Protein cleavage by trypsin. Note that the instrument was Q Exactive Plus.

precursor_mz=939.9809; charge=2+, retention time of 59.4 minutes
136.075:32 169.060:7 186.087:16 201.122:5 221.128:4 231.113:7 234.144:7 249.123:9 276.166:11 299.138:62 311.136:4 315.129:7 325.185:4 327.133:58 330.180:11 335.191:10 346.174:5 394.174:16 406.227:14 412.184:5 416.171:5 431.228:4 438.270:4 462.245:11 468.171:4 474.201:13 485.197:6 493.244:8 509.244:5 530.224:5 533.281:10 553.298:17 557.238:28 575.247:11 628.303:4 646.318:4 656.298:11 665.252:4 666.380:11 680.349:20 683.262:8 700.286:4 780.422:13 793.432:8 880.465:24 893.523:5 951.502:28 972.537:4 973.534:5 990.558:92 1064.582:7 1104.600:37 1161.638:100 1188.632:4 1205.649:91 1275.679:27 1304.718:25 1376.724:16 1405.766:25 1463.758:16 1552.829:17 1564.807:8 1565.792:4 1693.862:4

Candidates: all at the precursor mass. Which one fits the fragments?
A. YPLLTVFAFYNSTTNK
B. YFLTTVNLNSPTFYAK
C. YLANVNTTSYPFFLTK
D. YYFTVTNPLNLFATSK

Candidate D: YYFTVTNPLNLFATSK.

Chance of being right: 0.99
Annotated peaks: 136.075 = imm(Y), 201.122 = TV internal, 221.128 = FT-CO internal, 231.113 = FT-H2O internal, 234.144 = y2, 249.123 = FT internal, 299.138 = a2, 311.136 = YF internal, 325.185 = NPL internal, 327.133 = b2, 335.191 = y3, 394.174 = YFT-H2O internal, 406.227 = y4, 412.184 = YFT internal, 438.270 = PLNL internal, 474.201 = b3, 553.298 = y5, 557.238 = b4-H2O, 575.247 = b4, 666.380 = y6, 780.422 = y7, 973.534 = y9-NH3, 990.558 = y9, 1104.600 = y10, 1188.632 = y11-NH3, 1205.649 = y11, 1304.718 = y12, 1405.766 = y13, 1552.829 = y14